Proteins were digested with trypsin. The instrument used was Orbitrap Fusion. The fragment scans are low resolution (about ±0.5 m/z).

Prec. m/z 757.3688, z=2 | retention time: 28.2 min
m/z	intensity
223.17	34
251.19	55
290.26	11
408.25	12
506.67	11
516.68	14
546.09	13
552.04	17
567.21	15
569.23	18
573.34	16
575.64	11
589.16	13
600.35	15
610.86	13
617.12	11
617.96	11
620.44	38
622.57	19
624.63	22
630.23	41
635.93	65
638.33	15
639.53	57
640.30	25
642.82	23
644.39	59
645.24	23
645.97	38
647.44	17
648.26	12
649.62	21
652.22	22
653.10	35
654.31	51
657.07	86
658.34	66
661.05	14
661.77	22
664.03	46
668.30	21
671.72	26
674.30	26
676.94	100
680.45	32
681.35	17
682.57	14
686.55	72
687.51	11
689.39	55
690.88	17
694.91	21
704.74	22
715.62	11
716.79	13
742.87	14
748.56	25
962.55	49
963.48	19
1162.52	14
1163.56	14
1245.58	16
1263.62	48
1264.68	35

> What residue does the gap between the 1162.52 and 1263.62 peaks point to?
The gap equals 101.10 and corresponds to threonine (T), which has a residue mass of 101.05.

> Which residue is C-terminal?
Lysine (K).

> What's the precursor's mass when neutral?
Multiplying (m/z − 1.00728) by 2 gives a neutral mass of 1512.723 Da.

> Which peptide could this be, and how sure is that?
HLTAEPVQTEC(cam)TK, probability 0.99

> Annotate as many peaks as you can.
223.17 = a2+, 251.19 = b2+, 408.25 = y3+, 638.33 = y5+, 962.55 = y8+, 963.48 = y8+ M+1, 1162.52 = y10+, 1245.58 = y11-H2O+, 1263.62 = y11+, 1264.68 = y11+ M+1

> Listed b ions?
b2.

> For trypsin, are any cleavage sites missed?
Missed cleavages: none.